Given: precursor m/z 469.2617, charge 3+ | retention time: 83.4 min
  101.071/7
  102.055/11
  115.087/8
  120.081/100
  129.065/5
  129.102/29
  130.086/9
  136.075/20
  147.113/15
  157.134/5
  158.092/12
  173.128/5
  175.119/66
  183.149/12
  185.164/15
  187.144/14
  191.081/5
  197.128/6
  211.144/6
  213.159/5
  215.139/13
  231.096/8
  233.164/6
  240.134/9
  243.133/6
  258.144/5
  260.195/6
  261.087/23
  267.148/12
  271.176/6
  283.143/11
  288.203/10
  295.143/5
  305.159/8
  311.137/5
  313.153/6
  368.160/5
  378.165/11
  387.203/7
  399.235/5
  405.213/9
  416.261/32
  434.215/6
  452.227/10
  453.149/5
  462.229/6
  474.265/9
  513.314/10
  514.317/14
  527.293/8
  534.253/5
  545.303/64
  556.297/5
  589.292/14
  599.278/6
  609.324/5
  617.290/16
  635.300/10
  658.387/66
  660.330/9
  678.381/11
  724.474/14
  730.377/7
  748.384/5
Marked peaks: y1 at 175.12; y2 at 288.20; y3 at 416.26; y4 at 545.30; y5 at 658.39; b2 at 258.14; b5 at 635.30; b6 at 748.38; y1-NH3 at 158.09; y2-NH3 at 271.18; y3-NH3 at 399.24; y4-H2O at 527.29; b2-H2O at 240.13; b5-H2O at 617.29; b6-H2O at 730.38; a1 at 102.06; int LE-CO at 215.14; int TE at 231.10; int LE at 243.13; int TEF at 378.17; imm Q at 101.07; imm F at 120.08
Assignment: EKTEFILEQIR
Confidence in the match: almost certain
PTMs: none; Theoretical neutral mass: 1404.7613 Da; Precursor error: +1.4 ppm; Matched intensity: 55%; Protein: PCI domain-containing protein (PANT1444_LOCUS13796, A0A7S0EX62); Residues: 206-216

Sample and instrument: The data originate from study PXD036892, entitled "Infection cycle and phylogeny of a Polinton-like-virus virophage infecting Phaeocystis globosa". Experimental condition: method: Q Exactive HF. Proteolysis: trypsin. Which fragmentation method? HCD.